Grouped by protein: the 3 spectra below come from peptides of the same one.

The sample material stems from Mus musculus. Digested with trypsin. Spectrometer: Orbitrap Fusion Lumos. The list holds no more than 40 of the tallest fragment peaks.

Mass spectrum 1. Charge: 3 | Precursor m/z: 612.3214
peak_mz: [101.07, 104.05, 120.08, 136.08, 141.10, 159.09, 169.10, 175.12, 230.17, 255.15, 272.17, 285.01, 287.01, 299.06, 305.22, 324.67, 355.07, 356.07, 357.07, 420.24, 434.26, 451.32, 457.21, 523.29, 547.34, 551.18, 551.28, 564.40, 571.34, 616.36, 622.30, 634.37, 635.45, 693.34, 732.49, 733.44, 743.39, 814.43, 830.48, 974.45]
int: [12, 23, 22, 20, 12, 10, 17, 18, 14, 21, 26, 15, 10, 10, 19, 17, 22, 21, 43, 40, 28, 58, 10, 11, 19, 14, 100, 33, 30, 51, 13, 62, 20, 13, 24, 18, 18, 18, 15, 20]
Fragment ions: y1 175.12; y2 272.17; y4 571.34; y6 743.39; y7 814.43; y8 974.45; b1 434.26; b2 547.34; b3 634.37; b4 733.44; y2-NH3 255.15; b3-H2O 616.36; imm. Q 101.07; imm. W 159.09; intact tag 305.22
Best match: (+304.21)-ELSVQC(+57.02)AGDWLPR
Match confidence: secure, 99%

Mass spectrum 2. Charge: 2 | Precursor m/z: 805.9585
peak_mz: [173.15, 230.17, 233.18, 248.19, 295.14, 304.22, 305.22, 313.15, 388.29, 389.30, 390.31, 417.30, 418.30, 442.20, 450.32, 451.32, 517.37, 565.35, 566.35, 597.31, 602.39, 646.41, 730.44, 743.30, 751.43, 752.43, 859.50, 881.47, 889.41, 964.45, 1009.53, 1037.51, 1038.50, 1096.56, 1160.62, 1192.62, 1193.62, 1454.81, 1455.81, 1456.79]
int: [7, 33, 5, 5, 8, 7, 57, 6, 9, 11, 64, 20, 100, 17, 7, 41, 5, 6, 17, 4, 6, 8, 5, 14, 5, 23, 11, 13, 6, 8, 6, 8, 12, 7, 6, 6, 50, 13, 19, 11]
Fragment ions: y1 451.32; y2 566.35; y3 752.43; y4 881.47; y5 1009.53; y6 1096.56; y7 1193.62; y7²⁺ 597.31; b1 418.30; b3 602.39; b4 730.44; b5 859.50; a1 390.31; internal PSQ-H2O 295.14; internal PSQ 313.15; internal PSQE 442.20; internal PSQEWD 743.30; intact tag 305.22
Best match: (+304.21)-LPSQEWDK(+304.21)
Match confidence: secure, 99%

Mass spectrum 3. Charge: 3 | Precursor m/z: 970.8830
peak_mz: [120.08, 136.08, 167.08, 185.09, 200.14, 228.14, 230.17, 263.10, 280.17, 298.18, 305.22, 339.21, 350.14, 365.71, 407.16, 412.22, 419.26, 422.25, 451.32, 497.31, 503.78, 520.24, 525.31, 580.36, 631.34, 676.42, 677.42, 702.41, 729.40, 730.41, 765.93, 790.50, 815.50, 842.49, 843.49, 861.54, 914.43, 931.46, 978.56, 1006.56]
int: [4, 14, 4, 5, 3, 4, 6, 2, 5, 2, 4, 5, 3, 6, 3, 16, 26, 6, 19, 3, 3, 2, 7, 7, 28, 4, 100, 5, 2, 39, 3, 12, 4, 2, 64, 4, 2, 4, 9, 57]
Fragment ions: y1 451.32; y2 580.36; y3 677.42; y3²⁺ 339.21; y4 790.50; y5 861.54; b1 419.26; b3 631.34; b4 730.41; b5 843.49; b6 1006.56; a4 702.41; a5 815.50; a6 978.56; internal PS-H2O 167.08; internal PS 185.09; internal LN-CO 200.14; internal LN 228.14; internal FD 263.10; internal PSL-H2O 280.17; internal PSL 298.18; internal SFD 350.14; internal GSFD 407.16; internal PSLN 412.22; internal PSLNI 525.31; imm. F 120.08; imm. Y 136.08; intact tag 305.22
Best match: (+304.21)-NPDVLYPSLNIGSFDLAIPEK(+304.21)
Match confidence: secure, 99%

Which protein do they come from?
Alpha-1,3/1,6-mannosyltransferase ALG2 (Alg2, Q9DBE8).

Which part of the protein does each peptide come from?
ELSVQCAGDWLPR (65-77), NPDVLYPSLNIGSFDLAIPEK (195-215), LPSQEWDK (254-261).

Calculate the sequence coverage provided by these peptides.
Sequence coverage: 42/415 residues, 10%.